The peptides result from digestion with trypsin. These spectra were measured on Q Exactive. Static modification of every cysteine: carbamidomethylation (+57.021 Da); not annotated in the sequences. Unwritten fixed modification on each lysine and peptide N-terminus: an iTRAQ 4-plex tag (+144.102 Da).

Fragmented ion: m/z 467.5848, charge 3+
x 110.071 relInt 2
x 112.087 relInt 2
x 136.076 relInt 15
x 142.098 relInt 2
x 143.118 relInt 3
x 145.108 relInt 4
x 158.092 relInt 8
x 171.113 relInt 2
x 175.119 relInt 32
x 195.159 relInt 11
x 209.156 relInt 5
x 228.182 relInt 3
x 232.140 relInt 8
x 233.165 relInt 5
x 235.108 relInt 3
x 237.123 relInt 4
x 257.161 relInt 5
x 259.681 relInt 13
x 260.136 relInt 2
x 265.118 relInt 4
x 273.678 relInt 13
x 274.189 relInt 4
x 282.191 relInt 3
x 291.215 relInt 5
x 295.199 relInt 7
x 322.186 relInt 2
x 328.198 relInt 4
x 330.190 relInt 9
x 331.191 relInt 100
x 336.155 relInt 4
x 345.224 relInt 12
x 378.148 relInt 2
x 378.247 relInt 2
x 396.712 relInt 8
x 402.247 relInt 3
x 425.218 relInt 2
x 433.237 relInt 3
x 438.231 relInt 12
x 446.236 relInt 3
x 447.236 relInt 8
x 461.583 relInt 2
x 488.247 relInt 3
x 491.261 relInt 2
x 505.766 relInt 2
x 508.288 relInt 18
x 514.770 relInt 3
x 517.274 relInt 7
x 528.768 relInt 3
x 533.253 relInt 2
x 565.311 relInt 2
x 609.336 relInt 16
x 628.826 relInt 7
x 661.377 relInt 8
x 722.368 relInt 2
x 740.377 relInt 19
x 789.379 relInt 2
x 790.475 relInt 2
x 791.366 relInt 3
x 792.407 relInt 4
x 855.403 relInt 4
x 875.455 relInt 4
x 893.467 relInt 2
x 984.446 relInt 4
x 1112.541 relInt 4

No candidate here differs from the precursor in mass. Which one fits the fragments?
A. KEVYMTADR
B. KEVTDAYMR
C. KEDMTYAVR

Best fit: C

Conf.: high
Fragment ions: 112.087 imm R-NH3 | 136.076 imm Y | 143.118 internal AV-CO | 145.108 cleaved tag | 158.092 y1-NH3 | 171.113 internal AV | 175.119 y1 | 209.156 b1++ | 235.108 internal YA | 237.123 internal TY-CO | 257.161 y2-NH3 | 265.118 internal TY | 273.678 b2++ | 274.189 y2 | 322.186 b3-H2O++ | 328.198 y3-NH3 | 331.191 b3++ | 336.155 internal TYA | 345.224 y3 | 396.712 b4++ | 438.231 b5-H2O++ | 447.236 b5++ | 461.583 parent-H2O+++ | 491.261 y4-NH3 | 508.288 y4 | 528.768 b6++ | 609.336 y5 | 661.377 b3 | 722.368 y6-H2O | 740.377 y6 | 855.403 y7 | 875.455 b5-H2O | 893.467 b5 | 984.446 y8